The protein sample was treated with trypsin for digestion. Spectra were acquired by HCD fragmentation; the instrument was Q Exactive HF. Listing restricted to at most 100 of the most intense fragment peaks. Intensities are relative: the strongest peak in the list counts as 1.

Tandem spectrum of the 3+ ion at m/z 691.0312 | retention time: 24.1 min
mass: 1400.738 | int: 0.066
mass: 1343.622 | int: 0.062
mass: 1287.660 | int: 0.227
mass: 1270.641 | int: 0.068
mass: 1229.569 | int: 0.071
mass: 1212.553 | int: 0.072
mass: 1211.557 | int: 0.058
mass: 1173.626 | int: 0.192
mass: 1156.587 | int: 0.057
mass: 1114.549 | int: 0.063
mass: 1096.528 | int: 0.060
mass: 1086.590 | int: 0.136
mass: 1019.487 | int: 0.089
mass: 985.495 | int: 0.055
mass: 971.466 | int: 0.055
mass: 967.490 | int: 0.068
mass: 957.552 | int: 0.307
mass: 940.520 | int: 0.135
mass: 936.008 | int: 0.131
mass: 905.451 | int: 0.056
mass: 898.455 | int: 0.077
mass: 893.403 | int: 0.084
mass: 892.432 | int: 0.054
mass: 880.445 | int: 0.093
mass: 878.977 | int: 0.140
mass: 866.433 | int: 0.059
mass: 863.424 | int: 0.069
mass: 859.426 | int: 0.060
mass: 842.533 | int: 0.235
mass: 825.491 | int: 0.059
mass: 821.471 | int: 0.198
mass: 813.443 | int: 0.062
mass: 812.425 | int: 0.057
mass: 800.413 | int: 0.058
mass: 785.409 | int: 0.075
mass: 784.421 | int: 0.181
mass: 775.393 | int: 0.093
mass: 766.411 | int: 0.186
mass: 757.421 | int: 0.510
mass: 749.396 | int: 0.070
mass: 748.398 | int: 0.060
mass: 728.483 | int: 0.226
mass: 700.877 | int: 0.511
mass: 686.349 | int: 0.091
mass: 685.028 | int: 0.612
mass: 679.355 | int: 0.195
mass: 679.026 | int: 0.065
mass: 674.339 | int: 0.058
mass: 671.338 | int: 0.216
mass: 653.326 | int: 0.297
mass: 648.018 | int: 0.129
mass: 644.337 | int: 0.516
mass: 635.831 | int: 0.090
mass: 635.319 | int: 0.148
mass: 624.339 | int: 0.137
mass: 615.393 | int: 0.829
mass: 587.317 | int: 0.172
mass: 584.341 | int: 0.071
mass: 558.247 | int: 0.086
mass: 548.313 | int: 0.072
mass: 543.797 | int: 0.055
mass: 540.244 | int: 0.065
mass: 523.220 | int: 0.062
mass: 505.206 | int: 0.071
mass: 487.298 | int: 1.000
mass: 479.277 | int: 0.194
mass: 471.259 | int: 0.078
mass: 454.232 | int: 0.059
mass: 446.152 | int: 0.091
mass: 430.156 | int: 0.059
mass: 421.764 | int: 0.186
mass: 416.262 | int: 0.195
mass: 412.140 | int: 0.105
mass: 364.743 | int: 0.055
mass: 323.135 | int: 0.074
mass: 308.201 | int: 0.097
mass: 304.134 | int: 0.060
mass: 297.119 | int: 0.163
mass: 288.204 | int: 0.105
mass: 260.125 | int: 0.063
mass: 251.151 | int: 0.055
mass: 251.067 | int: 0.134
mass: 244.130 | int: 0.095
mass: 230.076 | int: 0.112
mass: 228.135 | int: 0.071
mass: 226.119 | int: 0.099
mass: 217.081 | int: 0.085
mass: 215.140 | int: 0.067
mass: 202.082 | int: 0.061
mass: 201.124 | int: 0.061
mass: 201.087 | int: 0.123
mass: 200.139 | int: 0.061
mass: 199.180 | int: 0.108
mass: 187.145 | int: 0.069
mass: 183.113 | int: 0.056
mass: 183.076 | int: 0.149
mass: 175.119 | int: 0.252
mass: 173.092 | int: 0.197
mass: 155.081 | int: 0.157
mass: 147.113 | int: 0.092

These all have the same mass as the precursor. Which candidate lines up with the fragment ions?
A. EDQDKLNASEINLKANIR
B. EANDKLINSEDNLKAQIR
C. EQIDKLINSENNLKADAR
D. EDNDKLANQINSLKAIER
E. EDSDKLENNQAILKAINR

B.

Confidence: near certain, 99%
Marked peaks: a2 = 173.092, y1 = 175.119, b2-H2O = 183.076, KA internal = 200.139, b2 = 201.087, NS internal = 202.082, SE internal = 217.081, IN internal = 228.135, ND internal = 230.076, DK internal = 244.130, y2 = 288.204, b3-H2O = 297.119, y5++ = 308.201, y6++ = 364.743, b4-H2O = 412.140, y3 = 416.262, y7++ = 421.764, b4 = 430.156, NSED internal = 446.152, NDKL internal = 471.259, y8++ = 479.277, y4 = 487.298, b5-H2O = 540.244, y9++ = 543.797, b5 = 558.247, y10++ = 587.317, y5 = 615.393, y16+++ = 624.339, y11-NH3++ = 635.831, y11++ = 644.337, y17+++ = 648.018, b6-H2O = 653.326, b6 = 671.338, p-H2O+++ = 685.028, y12++ = 700.877, y6 = 728.483, y13++ = 757.421, b7-H2O = 766.411, b7 = 784.421, y14++ = 821.471, y7-NH3 = 825.491, y7 = 842.533, y15++ = 878.977, b8-H2O = 880.445, b16++ = 892.432, b8 = 898.455, y16++ = 936.008, y8-NH3 = 940.520, y8 = 957.552, b9-H2O = 967.490, b9 = 985.495, y9 = 1086.590, b10-H2O = 1096.528, b10 = 1114.549, y10-NH3 = 1156.587, y10 = 1173.626, b11-H2O = 1211.557, b11-NH3 = 1212.553, b11 = 1229.569, y11-NH3 = 1270.641, y11 = 1287.660, b12 = 1343.622, y12 = 1400.738